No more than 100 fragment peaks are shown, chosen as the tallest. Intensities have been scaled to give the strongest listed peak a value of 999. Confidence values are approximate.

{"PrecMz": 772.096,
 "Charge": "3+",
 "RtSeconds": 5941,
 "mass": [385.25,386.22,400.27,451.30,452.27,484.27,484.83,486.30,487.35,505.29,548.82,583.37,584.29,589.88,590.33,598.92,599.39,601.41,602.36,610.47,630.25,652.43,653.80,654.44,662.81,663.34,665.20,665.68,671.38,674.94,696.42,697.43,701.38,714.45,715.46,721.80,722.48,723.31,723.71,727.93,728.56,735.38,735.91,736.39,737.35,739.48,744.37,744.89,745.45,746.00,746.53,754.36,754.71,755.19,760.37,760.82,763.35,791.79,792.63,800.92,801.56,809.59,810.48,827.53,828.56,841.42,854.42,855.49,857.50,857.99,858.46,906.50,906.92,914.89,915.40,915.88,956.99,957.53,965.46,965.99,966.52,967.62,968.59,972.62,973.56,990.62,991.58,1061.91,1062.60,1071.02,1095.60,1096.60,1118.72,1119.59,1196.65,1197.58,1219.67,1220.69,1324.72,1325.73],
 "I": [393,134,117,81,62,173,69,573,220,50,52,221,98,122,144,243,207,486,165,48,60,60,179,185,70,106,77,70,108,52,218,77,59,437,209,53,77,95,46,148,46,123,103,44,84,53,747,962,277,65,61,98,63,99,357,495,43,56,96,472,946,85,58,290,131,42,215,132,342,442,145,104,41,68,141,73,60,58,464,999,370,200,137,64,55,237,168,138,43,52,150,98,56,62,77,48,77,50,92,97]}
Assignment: [+304.2071]-FSLSDIQTQYILDTPLR
Match probability: 0.90
Lower-ranked matches: none in contention
Modified residues: a TMTpro tag on the N-terminus | Formula: C99[13C]7H169N23[15N]2O32 | Monoisotopic mass: 2313.2541 Da | Intensity explained: 48% | Cleavages seen: 11 of 16 | From protein: DNA topoisomerase (ATP-hydrolyzing) (KY5_5972c, A0A291QGQ2) | Residues: 426-442 | Protein's organism: Streptomyces formicae | Residues whose order the peaks leave open: F1-L3, I6-Q7, P15-R17
Explained peaks: 965.99 b14^2; 744.89 b10^2; 486.30 y4; 601.41 y5; 800.92 b11^2; 714.45 y6; 385.25 y3; 857.50 b12^2; 827.53 y7; 598.92 b8^2; 990.62 y8; 583.37 y5-18; 487.35 y4 isotope; 696.42 y6-18; 854.42 b5; 715.46 y6 isotope; 991.58 y8 isotope; 602.36 y5 isotope; 1095.60 b7; 386.22 y3 isotope; 855.49 b5 isotope; 828.56 y7 isotope; 735.38 b10-18^2; 589.88 b8-18^2; 663.34 b9^2; 1096.60 b7 isotope; 1324.72 b9; 1196.65 b8; 1219.67 y10; 972.62 y8-18; 652.43 b3; 1118.72 y9; 739.48 b4; 1220.69 y10 isotope; 610.47 y10^2; 1197.58 b8 isotope

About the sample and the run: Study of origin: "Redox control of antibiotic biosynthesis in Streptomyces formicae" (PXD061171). The biological source of the sample is Streptomyces formicae. Conditions of this sample: material: whole-cell biomass; medium: SFM agar; time: 5 days growth. Protease: trypsin. Measured on Orbitrap Eclipse (CID). MS2 resolution: low (0.5 m/z tolerance).